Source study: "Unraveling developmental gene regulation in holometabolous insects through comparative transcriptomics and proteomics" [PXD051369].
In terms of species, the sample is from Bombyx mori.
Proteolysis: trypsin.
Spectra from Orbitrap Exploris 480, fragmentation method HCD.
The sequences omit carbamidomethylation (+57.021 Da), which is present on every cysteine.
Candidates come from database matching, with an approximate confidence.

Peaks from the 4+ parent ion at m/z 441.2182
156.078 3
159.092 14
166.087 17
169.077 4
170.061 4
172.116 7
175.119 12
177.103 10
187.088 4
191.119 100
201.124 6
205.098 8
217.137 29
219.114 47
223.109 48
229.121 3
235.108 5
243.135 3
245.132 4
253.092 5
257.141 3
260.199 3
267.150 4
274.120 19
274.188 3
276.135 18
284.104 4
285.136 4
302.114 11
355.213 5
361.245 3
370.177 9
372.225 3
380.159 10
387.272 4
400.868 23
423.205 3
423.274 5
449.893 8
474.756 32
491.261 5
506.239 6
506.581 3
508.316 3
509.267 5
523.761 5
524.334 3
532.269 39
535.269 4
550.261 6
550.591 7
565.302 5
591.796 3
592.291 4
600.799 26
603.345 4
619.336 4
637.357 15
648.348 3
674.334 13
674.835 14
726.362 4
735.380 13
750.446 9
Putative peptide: IDWFHN(+0.98)GRPFATGSR - 0.99
PTMs: deamidation on N6
Monoisotopic mass: 1760.8383 Da
Precursor mass error: +3.1 ppm
Share of listed intensity explained: 33%
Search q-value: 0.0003
Protein match: KETTIN (Bmkettin, Q8T103)
Stretches of unproven order: G7-R8, P9-F10, A11-S14
Peak annotations:
- 175.119: y1+
- 491.261: y5+
- 735.380: y7+
- 474.756: y9++
- 532.269: y10++
- 600.799: y11++
- 400.868: y11+++
- 674.334: y12++
- 449.893: y12+++
- 550.261: y14+++
- 229.121: b2+
- 523.761: y10-NH3++
- 591.796: y11-H2O++
- 592.291: y11-NH3++
- 201.124: a2+
- 159.092: immonium W
- 550.591: y14+++ isotope
- 674.835: y12++ isotope